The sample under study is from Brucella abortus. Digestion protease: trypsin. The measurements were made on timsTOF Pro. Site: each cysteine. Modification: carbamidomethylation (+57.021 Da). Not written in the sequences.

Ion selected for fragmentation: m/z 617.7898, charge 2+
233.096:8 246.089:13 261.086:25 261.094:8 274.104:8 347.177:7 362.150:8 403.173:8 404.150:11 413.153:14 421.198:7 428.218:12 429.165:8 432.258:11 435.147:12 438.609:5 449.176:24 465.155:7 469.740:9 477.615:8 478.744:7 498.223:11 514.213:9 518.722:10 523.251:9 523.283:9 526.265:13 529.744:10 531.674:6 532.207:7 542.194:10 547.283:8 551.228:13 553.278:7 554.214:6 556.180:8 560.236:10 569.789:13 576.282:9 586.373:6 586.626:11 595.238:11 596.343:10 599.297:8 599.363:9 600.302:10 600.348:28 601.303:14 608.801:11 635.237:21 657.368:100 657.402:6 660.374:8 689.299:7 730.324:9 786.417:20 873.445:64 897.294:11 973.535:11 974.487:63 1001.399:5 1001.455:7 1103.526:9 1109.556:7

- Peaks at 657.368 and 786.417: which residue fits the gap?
  The residue matching the gap of 129.049 is glutamate (E), residue mass 129.043.

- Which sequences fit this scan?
  METSEGPASGLR
Confidence: 0.99

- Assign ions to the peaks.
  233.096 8 a2
246.089 13 ?
261.086 25 ?
261.094 8 b2
274.104 8 int SEG
347.177 7 ?
362.150 8 ?
403.173 8 ?
404.150 11 ?
413.153 14 ?
421.198 7 ?
428.218 12 y9-H2O++
429.165 8 ?
432.258 11 y4
435.147 12 ?
438.609 5 ?
449.176 24 b4
465.155 7 ?
469.740 9 ?
477.615 8 ?
478.744 7 y10-H2O++
498.223 11 ?
514.213 9 ?
518.722 10 ?
523.251 9 ?
523.283 9 ?
526.265 13 ?
529.744 10 ?
531.674 6 ?
532.207 7 ?
542.194 10 ?
547.283 8 ?
551.228 13 ?
553.278 7 ?
554.214 6 ?
556.180 8 ?
560.236 10 ?
569.789 13 ?
576.282 9 ?
586.373 6 ?
586.626 11 ?
595.238 11 ?
596.343 10 ?
599.297 8 ?
599.363 9 ?
600.302 10 ?
600.348 28 y6
601.303 14 ?
608.801 11 ?
635.237 21 b6
657.368 100 y7
657.402 6 ?
660.374 8 ?
689.299 7 ?
730.324 9 ?
786.417 20 y8
873.445 64 y9
897.294 11 ?
973.535 11 ?
974.487 63 y10
1001.399 5 ?
1001.455 7 ?
1103.526 9 y11
1109.556 7 ?

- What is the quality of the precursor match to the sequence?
  Calculated m/z 617.7903 implies an error of -0.7 ppm.

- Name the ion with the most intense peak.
  It is y7 at m/z 657.368: the last 7 residues (GPASGLR), charge 1+.

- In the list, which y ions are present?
  y4, y6, y7, y8, y9, y10 and y11.